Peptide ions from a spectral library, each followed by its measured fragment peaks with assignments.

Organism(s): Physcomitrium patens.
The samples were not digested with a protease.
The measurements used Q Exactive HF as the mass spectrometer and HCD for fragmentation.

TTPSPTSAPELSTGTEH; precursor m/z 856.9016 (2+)
755.855|100 <y15 2+>
970.449|100 <y9>
663.814|75 <y13 2+>
178.199|71
204.087|61
646.353|61
1326.615|42 <y13>
750.403|39
168.066|31
185.092|28 <b2-H2O>
850.907|24
186.076|19
162.076|19
541.261|19 <int(PSPTSA)>
1128.516|18 <y11>
831.420|17
1510.699|14 <y15>
1034.505|14
203.103|14 <b2>
655.309|13
416.214|13
145.049|12
1042.498|12
175.108|12 <a2>
144.065|11
420.259|11
161.080|11
332.145|11
631.266|11 <y6>
733.387|10
178.208|10
213.087|10
399.188|10
707.333|10 <y14 2+>
730.832|9
238.118|9
1041.483|9 <y10>
825.066|9
426.198|9
213.124|9
157.097|9
383.193|8 <int(TPSP)>
199.108|8
163.060|8
542.272|8
444.737|8
523.251|8
1116.561|8
1028.862|8
767.369|8
282.146|8 <b3-H2O>
634.735|7
468.311|7
141.054|7
156.077|7 <y1>
768.335|7
194.387|7
436.253|7
325.193|7
197.130|7
304.505|7
171.065|6
213.076|6
173.092|6
Estimated probability: 99%

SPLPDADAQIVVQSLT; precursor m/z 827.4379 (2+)
1008.499|100 <b10>
1107.567|98 <b11>
895.416|64 <b9>
554.288|60
504.754|53
1206.635|40 <b12>
297.156|36 <int(VQS-H2O)>
198.087|24 <int(QS-H2O)>
228.134|19 <int(VQ)>
302.171|18 <y3-H2O>
810.399|16
702.362|16
1403.714|15 <b14-H2O>
430.230|14 <y4-H2O>
603.823|13
448.211|13
298.176|13 <b3>
598.247|12 <int(PDADAQ)>
201.123|11 <int(SL)>
216.098|10 <int(QS)>
909.467|10
185.092|10 <b2>
448.241|10 <y4>
315.166|10 <int(VQS)>
173.128|9 <int(SL-CO)>
1090.551|9 <b11-NH3>
396.224|9
1089.555|9 <b11-H2O>
696.320|9 <b7>
311.172|9 <int(QSL-H2O)>
711.328|8
410.240|8
711.371|8
178.200|7
990.488|7 <b10-H2O>
233.149|7 <y2>
1124.558|7
877.404|7 <b9-H2O>
413.203|7
399.151|7 <int(PDAD)>
767.357|6 <b8>
215.139|6 <y2-H2O>
1334.695|6 <b13>
1079.573|6 <a11>
921.467|6
808.386|5
199.144|5 <int(VV)>
148.099|5
529.298|5 <y5-H2O>
329.182|5 <int(QSL)>
581.294|5 <b6>
1188.624|5 <b12-H2O>
980.505|5 <a10>
327.203|5 <int(VVQ)>
320.181|5 <y3>
1106.548|4
609.288|4 <int(PLPDAD)>
669.849|4
509.308|4
784.384|4
171.149|4 <int(VV-CO)>
470.189|4 <int(PDADA)>
280.129|4
547.309|3 <y5>
Estimated probability: 99%

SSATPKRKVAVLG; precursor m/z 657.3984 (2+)
619.884|100 <b12 2+>
563.342|81 <b11 2+>
967.643|25 <y9>
648.396|25 <precursor-H2O 2+>
513.808|15 <b10 2+>
605.887|13
549.345|12
484.325|11 <y9 2+>
610.879|10 <b12-H2O 2+>
892.610|9
347.157|8 <b4>
228.098|8 <b3-H2O>
554.337|7 <b11-H2O 2+>
779.527|7
189.124|7 <y2>
955.569|6 <b9>
246.109|6 <b3>
1125.675|6 <b11>
446.810|6
570.366|5 <y11 2+>
534.849|5 <y10 2+>
1026.606|5 <b10>
635.387|5
478.289|5 <b9 2+>
649.387|4
329.146|4 <b4-H2O>
469.284|4 <b9-H2O 2+>
494.236|3
1068.688|3 <y10>
856.501|3 <b8>
613.884|3 <y12 2+>
390.267|3
497.334|3
175.072|3 <b2>
597.872|3
213.160|2 <int(VL)>
302.136|2
532.852|2
138.055|2
1139.724|2 <y11>
129.102|2
173.092|2 <int(AT)>
742.495|2 <y7>
541.329|2
504.803|2 <b10-H2O 2+>
332.182|2
728.407|2 <b7>
178.200|2
566.792|2
628.889|2
226.155|2 <int(PK)>
301.151|2
440.791|2
204.087|2
499.810|2
591.859|1
319.162|1 <a4>
161.081|1
597.376|1
561.361|1 <y11-H2O 2+>
464.291|1
993.657|1
639.883|1
171.113|1 <y2-H2O>
Estimated probability: 99%

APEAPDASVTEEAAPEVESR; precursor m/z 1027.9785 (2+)
1686.782|100 <y16>
716.359|73 <y6>
1217.565|71 <y11>
541.300|54
843.896|43 <y16 2+>
298.140|41 <b3>
1403.665|41 <y13>
1019.014|37
369.178|36 <b4>
962.008|32
787.396|30 <y7>
989.680|26
1316.634|25 <y12>
858.433|23 <y8>
992.464|22 <y19 2+>
1116.519|22 <y10>
1513.763|20
961.507|20
991.685|19
879.414|18 <y17 2+>
204.087|18
1474.700|18 <y14>
987.474|17 <y9>
169.097|17 <b2>
178.198|17
1339.603|16 <b14>
1682.877|16
652.295|15 <b7>
1757.821|12 <y17>
341.182|12 <a4>
1018.517|10
581.258|10 <b6>
838.394|10 <b9>
1589.729|10 <y15>
201.087|10 <int(EA)>
244.093|10
970.018|9
1886.854|9 <y18>
834.890|9 <y16-H2O 2+>
227.103|9 <int(PE)>
905.987|8
1268.574|8 <b13>
983.483|8
262.152|8 <y2>
971.432|8
1197.529|8 <b12>
584.270|8
1071.586|8
1496.746|8
391.194|8 <y3>
739.331|7 <b8>
284.125|7 <int(APD)>
1471.791|7
240.135|7 <int(AAP)>
186.076|7
1042.464|6
490.263|6 <y4>
820.383|6 <b9-H2O>
1068.485|6 <b11>
541.257|6
524.273|6
952.998|6
1199.549|6 <y11-H2O>
1010.503|5
Estimated probability: 99%